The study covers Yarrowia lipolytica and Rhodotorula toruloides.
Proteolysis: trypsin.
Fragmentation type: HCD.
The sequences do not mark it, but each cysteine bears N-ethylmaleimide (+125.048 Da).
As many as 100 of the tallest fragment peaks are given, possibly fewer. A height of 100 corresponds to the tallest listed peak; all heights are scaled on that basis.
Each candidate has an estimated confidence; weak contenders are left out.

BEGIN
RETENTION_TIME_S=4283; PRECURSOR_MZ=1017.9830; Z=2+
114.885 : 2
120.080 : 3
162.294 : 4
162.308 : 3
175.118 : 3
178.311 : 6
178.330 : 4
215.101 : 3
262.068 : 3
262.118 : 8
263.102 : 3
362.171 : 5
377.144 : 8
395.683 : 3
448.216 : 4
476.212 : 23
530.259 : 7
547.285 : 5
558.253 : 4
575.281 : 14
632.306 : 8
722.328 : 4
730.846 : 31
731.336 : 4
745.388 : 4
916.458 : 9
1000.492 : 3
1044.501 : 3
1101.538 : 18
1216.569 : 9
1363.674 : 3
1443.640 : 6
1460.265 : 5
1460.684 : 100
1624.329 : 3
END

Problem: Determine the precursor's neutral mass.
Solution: Subtract 1.00728 from the m/z and multiply the result by 2: 2033.951 Da.

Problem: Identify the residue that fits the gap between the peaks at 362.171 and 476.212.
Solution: Here the gap is 114.041, a match for asparagine (N) with its residue mass of 114.043.

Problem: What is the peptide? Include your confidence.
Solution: VDFNVPFDGQGNITNNQR - very high

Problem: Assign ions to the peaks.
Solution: 120.080 = Imm-F, 175.118 = y(1), 215.101 = b(2), 262.118 = internal FN, 263.102 = internal DF, 362.171 = b(3), 377.144 = internal DFN, 448.216 = a(4), 476.212 = b(4), 547.285 = a(5), 558.253 = b(5)-NH3, 575.281 = b(5), 632.306 = y(5), 722.328 = y(13)-NH3(2+), 730.846 = y(13)(2+), 745.388 = y(6), 916.458 = y(8), 1044.501 = y(9), 1101.538 = y(10), 1216.569 = y(11), 1443.640 = y(13)-NH3, 1460.684 = y(13)